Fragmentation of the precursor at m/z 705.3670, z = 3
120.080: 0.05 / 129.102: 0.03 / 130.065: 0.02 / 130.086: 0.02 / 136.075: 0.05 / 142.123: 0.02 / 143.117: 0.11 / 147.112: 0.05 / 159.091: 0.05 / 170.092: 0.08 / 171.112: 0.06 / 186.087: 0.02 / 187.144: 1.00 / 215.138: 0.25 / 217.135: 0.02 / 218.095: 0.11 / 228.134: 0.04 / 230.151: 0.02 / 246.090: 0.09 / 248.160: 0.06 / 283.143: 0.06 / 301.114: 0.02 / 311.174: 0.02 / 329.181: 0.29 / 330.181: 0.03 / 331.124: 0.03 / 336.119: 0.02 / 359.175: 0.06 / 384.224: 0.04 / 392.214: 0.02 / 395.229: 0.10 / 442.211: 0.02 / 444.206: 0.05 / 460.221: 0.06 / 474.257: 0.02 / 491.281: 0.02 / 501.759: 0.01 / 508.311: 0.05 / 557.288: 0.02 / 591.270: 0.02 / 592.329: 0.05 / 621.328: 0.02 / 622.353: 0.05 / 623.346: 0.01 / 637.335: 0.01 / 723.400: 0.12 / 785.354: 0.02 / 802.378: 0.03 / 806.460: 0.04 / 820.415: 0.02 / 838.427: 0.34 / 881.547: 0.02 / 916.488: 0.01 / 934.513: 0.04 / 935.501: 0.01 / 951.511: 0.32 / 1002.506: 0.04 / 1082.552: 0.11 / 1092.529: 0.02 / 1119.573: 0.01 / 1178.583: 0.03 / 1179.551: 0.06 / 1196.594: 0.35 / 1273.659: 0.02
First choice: AVASNGEVIGTLPHFFPETK (0.90)
Formula: C97H148N24O29
Monoisotopic mass: 2113.0844 Da
Error: -2.5 ppm
Explained intensity: 17%
Bonds covered: 8 of 19
Peak identities: y1 +K (147.112), y2 +T (248.160), y4 +PE (474.257), y5 +F (621.328), y8 +PHF (1002.506), y8++ (501.759), y11 +GTL (1273.659), y11++ (637.335), b2 +AV (171.112), b4 +AS (329.181), y1-H2O (129.102), y1-NH3 (130.086), y2-H2O (230.151), b4-H2O (311.174), a2 (143.117), imm F (120.080)
Probable second peptide in the scan: TINMIDTNLFTK, charge 2, m/z 705.87; its peaks: b2 (215.138), y3 (395.229), b4 (460.221), y4 (508.311), y5 (622.353), y6 (723.400), y7 (838.427), y8 (951.511), y9 (1082.552), y10 (1196.594)

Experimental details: Protein cleavage by trypsin. Fragment spectra were generated by HCD and measured on Orbitrap Exploris 480.